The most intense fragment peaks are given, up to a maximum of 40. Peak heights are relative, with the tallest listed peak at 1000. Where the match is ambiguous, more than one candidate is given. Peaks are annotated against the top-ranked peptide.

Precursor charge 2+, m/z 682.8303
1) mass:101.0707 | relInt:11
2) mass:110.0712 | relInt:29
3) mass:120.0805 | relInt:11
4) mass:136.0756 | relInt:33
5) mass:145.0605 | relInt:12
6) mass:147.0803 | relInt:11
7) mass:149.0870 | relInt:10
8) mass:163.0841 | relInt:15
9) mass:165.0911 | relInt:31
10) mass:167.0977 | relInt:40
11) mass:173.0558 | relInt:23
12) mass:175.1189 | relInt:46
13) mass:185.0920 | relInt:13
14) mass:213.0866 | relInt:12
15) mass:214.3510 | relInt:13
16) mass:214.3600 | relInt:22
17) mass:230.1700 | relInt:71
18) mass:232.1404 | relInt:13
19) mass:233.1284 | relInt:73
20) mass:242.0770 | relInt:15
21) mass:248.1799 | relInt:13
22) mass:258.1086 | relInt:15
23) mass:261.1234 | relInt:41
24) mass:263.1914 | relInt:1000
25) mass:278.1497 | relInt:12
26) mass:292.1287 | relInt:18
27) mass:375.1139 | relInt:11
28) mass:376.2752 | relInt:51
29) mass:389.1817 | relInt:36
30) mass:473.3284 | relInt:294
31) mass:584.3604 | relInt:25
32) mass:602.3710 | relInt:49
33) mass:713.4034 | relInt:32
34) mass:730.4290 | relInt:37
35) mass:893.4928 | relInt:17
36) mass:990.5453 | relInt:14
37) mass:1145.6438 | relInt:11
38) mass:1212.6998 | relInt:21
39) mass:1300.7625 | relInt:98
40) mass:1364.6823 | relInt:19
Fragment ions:
376.2752,y1 +K(tmt)
473.3284,y2 +P
602.3710,y3 +E
730.4290,y4 +Q
893.4928,y5 +Y
990.5453,y6 +P
173.0558,b2 +DG
375.1139,b4 +SD
584.3604,y3-H2O
713.4034,y4-NH3
242.0770,b3-H2O
145.0605,a2
389.1817,internal PYQ
101.0707,immonium Q
136.0756,immonium Y
230.1700,cleaved tag
Rank 1: DGSDPYQEPK(tmt) (99%)
Error: +0.1 ppm; Intensity explained: 32%; Cleavages seen: 7 of 9; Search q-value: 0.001; Organism: Homo sapiens; Stretches of unproven order: D1-G2, S3-D4

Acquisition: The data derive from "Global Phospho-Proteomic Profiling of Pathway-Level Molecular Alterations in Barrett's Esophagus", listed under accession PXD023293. This one is from Homo sapiens. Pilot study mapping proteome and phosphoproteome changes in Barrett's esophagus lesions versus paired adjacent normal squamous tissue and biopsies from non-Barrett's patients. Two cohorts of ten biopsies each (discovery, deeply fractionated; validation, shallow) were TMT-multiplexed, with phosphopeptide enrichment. Sample conditions: material: esophageal biopsy; multiplexed: Barrett's esophagus, paired adjacent normal and non-Barrett's control biopsies. Digestion was done with trypsin. Spectra were acquired on Q Exactive HF-X. Where isotope peaks gave a fragment's charge, it was converted to its singly charged m/z.